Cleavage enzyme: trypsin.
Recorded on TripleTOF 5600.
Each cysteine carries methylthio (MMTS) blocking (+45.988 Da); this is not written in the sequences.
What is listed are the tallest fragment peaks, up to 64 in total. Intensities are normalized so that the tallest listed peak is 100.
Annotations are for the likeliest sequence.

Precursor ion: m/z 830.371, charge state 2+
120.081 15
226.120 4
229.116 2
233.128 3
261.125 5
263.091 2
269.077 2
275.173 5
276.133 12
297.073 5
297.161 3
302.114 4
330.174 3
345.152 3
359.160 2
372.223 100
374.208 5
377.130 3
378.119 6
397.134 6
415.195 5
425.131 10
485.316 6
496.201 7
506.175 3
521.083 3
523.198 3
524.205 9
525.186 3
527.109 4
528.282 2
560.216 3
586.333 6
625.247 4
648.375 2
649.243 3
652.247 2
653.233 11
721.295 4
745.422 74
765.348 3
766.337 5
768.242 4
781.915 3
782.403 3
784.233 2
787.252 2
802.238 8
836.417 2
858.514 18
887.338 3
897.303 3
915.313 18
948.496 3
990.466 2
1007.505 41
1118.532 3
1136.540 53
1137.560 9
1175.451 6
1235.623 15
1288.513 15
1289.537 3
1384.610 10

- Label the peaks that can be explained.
  y3 at 275.173, y4 at 372.223, y5 at 485.316, y6 at 648.375, y7 at 745.422, y8 at 858.514, y9 at 1007.505, y10 at 1136.540, y11 at 1235.623, y12 at 1384.610, y13²⁺ at 766.337, b3 at 276.133, b4 at 425.131, b5 at 524.205, b6 at 653.233, b7 at 802.238, b8 at 915.313, b10 at 1175.451, b11 at 1288.513, y9-NH3 at 990.466, y10-H2O at 1118.532, b5-H2O at 506.175, b7-H2O at 784.233, b8-H2O at 897.303, a4 at 397.134, a5 at 496.201, a6 at 625.247, a8 at 887.338, internal PGA at 226.120, internal VE at 229.116, internal PY-CO at 233.128, internal PY at 261.125, internal CL at 263.091, internal FC-CO at 269.077, internal FC at 297.073, internal LPY at 374.208, internal CVE at 378.119, internal CLPY at 523.198, internal FCVE at 525.186, internal CVEC at 527.109, internal PYIPG at 528.282, imm F at 120.081, y10+i at 1137.560, b11+i at 1289.537

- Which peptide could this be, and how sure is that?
  1. GAFCVECLPYIPGAK	99%

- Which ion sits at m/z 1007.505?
  You are looking at y9 at m/z 1007.505, which corresponds to the last 9 residues (CLPYIPGAK), charge 1+.

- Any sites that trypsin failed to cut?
  Missed cleavages: none.